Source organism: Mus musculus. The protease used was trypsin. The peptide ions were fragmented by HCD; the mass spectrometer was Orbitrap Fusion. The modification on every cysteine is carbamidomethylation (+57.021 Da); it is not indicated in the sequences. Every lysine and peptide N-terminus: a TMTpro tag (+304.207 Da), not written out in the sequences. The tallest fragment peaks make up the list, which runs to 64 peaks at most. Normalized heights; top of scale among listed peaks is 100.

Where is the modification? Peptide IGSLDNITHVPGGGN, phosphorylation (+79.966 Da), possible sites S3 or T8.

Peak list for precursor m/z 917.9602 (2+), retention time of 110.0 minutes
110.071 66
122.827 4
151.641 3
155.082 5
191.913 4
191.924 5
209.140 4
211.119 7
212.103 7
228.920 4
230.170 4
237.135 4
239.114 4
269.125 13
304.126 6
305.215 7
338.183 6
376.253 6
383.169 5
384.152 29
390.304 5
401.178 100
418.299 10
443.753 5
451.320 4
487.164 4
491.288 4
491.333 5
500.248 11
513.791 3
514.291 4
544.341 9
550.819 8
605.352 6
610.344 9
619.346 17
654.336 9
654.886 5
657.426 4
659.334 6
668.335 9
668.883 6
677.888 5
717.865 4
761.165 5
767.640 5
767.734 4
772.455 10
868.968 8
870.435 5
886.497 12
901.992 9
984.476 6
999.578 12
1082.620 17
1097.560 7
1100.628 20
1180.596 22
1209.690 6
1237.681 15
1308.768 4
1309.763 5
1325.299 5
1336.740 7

A fit to b5+ at 870.435, b6+ at 984.476 and b7+ at 1097.560 is obtained with S3 and not with T8. The site is S3: IGS(ph)LDNITHVPGGGN.

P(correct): 99%
Labelled peaks:
ion	m/z
immonium H	110.071
PG internal	155.082
HV-CO internal	209.140
TH-CO internal	211.119
PGG internal	212.103
HV internal	237.135
TH internal	239.114
PGGG internal	269.125
y4+	304.126
tag ion	305.215
THV internal	338.183
y5-NH3+	384.152
a1+	390.304
y5+	401.178
b1+	418.299
y6+	500.248
b3-H3PO4+	544.341
b9-H3PO4++	619.346
b4-H3PO4+	657.426
b9-H2O++	659.334
b9++	668.335
b10-H3PO4++	668.883
b10++	717.865
b5-H3PO4+	772.455
precursor-H3PO4++	868.968
b5+	870.435
b6-H3PO4+	886.497
b6+	984.476
b7-H3PO4+	999.578
b7+	1097.560
b8-H3PO4+	1100.628
b8-H2O+	1180.596
b9-H3PO4+	1237.681